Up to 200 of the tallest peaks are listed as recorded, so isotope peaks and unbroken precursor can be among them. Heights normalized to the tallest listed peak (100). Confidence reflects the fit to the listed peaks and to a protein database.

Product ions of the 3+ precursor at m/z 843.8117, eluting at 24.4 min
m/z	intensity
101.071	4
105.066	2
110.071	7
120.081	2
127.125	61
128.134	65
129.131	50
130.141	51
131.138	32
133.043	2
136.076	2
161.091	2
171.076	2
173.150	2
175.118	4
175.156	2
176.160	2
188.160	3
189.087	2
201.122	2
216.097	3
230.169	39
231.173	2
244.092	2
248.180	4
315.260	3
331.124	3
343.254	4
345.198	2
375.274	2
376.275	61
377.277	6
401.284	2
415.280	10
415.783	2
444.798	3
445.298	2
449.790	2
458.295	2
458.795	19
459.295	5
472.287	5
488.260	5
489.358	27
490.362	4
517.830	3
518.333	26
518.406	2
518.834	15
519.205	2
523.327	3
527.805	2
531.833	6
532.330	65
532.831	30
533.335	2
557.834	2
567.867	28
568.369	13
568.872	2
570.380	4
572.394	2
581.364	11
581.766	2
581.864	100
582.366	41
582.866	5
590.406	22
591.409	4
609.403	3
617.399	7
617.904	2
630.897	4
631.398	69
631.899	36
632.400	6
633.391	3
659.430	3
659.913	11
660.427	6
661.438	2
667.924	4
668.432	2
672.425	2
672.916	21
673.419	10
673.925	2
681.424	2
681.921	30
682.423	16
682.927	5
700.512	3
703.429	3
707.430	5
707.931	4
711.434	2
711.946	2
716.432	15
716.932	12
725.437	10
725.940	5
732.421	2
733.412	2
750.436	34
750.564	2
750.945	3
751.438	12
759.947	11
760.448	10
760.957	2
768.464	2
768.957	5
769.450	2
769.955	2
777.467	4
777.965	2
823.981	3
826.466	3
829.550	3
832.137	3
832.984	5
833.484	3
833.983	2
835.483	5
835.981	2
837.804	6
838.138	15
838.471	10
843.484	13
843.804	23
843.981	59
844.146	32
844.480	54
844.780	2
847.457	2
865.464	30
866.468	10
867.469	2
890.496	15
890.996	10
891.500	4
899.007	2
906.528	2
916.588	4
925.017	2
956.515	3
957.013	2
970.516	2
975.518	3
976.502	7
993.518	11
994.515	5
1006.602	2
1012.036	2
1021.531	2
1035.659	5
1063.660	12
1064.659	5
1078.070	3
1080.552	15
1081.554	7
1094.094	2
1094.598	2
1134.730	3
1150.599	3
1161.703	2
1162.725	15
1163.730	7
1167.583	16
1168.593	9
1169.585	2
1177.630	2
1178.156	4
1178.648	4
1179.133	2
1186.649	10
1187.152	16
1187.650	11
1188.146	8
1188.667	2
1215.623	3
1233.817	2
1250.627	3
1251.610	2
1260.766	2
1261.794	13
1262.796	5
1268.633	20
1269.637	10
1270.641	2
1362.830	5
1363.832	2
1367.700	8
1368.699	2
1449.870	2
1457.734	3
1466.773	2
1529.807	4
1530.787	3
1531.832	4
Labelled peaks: 376.275 -> y_1, 489.358 -> y_2, 590.406 -> y_3, 750.436 -> y_4, 865.464 -> y_5, 993.518 -> y_6, 1080.552 -> y_7, 1167.583 -> y_8, 1268.633 -> y_9, 1367.700 -> y_10, 1466.773 -> y_11, 1094.094 -> y_15 2+, 343.254 -> b_1, 700.512 -> b_2, 829.550 -> b_3, 415.280 -> b_3 2+, 916.588 -> b_4, 458.795 -> b_4 2+, 1063.660 -> b_5, 532.330 -> b_5 2+, 1162.725 -> b_6, 581.864 -> b_6 2+, 1261.794 -> b_7, 631.398 -> b_7 2+, 1362.830 -> b_8, 681.921 -> b_8 2+, 1449.870 -> b_9, 725.437 -> b_9 2+, 768.957 -> b_10 2+, 832.984 -> b_11 2+, 890.496 -> b_12 2+, 970.516 -> b_13 2+, 572.394 -> y_3-H2O, 732.421 -> y_4-H2O, 733.412 -> y_4-NH3, 847.457 -> y_5-H2O, 975.518 -> y_6-H2O, 976.502 -> y_6-NH3, 488.260 -> y_6-H2O 2+, 1250.627 -> y_9-H2O, 1251.610 -> y_9-NH3, 449.790 -> b_4-H2O 2+, 523.327 -> b_5-H2O 2+, 672.916 -> b_8-H2O 2+, 716.432 -> b_9-H2O 2+, 759.947 -> b_10-H2O 2+, 823.981 -> b_11-H2O 2+, 1012.036 -> b_14-H2O 2+, 315.260 -> a_1, 1035.659 -> a_5, 1134.730 -> a_6, 837.804 -> precursor-H2O 3+, 838.138 -> precursor-NH3 3+, 843.804 -> precursor 3+, 161.091 -> int TS-CO, 171.076 -> int TS-H2O, 189.087 -> int TS, 201.122 -> int VT, 216.097 -> int SQ, 244.092 -> int QD, 331.124 -> int SQD, 101.071 -> immonium Q, 120.081 -> immonium F, 133.043 -> immonium C(cam), 230.169 -> whole tag, 127.125 -> reporter, 128.134 -> reporter, 129.131 -> reporter, 130.141 -> reporter, 131.138 -> reporter, 231.173 -> whole tag isotope, 377.277 -> y_1 isotope, 415.783 -> b_3 2+ isotope, 459.295 -> b_4 2+ isotope, 490.362 -> y_2 isotope, 532.831 -> b_5 2+ isotope, 533.335 -> b_5 2+ 2nd isotope, 582.366 -> b_6 2+ isotope, 582.866 -> b_6 2+ 2nd isotope, 591.409 -> y_3 isotope, 631.899 -> b_7 2+ isotope, 632.400 -> b_7 2+ 2nd isotope, 673.419 -> b_8-H2O 2+ isotope, 673.925 -> b_8-H2O 2+ 2nd isotope, 682.423 -> b_8 2+ isotope, 682.927 -> b_8 2+ 2nd isotope, 716.932 -> b_9-H2O 2+ isotope, 725.940 -> b_9 2+ isotope, 751.438 -> y_4 isotope, 760.448 -> b_10-H2O 2+ isotope, 833.484 -> b_11 2+ isotope, 833.983 -> b_11 2+ 2nd isotope, 838.471 -> precursor-NH3 3+ isotope, 844.146 -> precursor 3+ isotope, 844.480 -> precursor 3+ 2nd isotope, 866.468 -> y_5 isotope, 867.469 -> y_5 2nd isotope, 890.996 -> b_12 2+ isotope, 891.500 -> b_12 2+ 2nd isotope, 994.515 -> y_6 isotope, 1064.659 -> b_5 isotope, 1081.554 -> y_7 isotope, 1094.598 -> y_15 2+ isotope, 1163.730 -> b_6 isotope, 1168.593 -> y_8 isotope, 1262.796 -> b_7 isotope, 1269.637 -> y_9 isotope, 1270.641 -> y_9 2nd isotope, 1363.832 -> b_8 isotope, 1368.699 -> y_10 isotope
Leading candidate: (tmt)-LK(tmt)ESFVVTSSQDC(cam)TIK(tmt)
ID confidence: 99%
Modifications: a TMT 6/10/11-plex tag on the N-terminus, a TMT 6/10/11-plex tag on K2, carbamidomethylation on C13 and a TMT 6/10/11-plex tag on K16 | Elemental formula: C103[13C]12H192N23[15N]3O34S | Calculated mass: 2528.4129 Da | Precursor neutral mass: 2528.413 Da | Order taken from the database: none

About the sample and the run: This one is from Gallus gallus. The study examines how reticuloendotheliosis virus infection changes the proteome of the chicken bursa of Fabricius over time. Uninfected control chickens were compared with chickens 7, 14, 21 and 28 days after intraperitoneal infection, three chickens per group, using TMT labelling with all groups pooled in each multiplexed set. Recorded for this sample: strain: specific-pathogen-free chicken; material: bursa of Fabricius; fraction: 8. Cleaved with trypsin. Instrument: Q Exactive Plus (fragmentation by HCD).